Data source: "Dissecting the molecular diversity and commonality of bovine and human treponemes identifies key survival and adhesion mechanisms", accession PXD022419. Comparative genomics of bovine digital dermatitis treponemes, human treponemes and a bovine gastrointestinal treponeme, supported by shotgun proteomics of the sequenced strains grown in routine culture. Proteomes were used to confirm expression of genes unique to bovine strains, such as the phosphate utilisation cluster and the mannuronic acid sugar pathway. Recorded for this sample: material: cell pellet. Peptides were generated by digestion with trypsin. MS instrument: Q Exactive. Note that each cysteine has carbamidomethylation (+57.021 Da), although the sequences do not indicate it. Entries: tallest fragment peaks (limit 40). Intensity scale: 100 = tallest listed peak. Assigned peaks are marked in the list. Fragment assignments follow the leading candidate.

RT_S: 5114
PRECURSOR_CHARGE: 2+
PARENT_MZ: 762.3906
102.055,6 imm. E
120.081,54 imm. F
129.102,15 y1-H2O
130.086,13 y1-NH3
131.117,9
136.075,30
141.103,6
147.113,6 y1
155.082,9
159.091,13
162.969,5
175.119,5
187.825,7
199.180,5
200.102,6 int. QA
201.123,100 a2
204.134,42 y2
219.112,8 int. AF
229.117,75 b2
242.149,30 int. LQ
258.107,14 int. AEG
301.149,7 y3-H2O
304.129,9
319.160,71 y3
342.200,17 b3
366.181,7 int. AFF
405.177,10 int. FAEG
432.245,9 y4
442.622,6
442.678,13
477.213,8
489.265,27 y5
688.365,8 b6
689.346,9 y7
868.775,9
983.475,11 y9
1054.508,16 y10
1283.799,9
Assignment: DLLQAFFAEGIN[+0.9840]GK
Match probability: 0.99
Modifications: deamidation on N12 | Formula: C70H106N16O22 | Error: -0.1 ppm | Share of listed intensity explained: 80% | Cleavages seen: 11 of 13 | From protein: PNPLA domain-containing protein (HMPREF9195_01885, A0AA87NPR4) | Observed mass: 1522.767 Da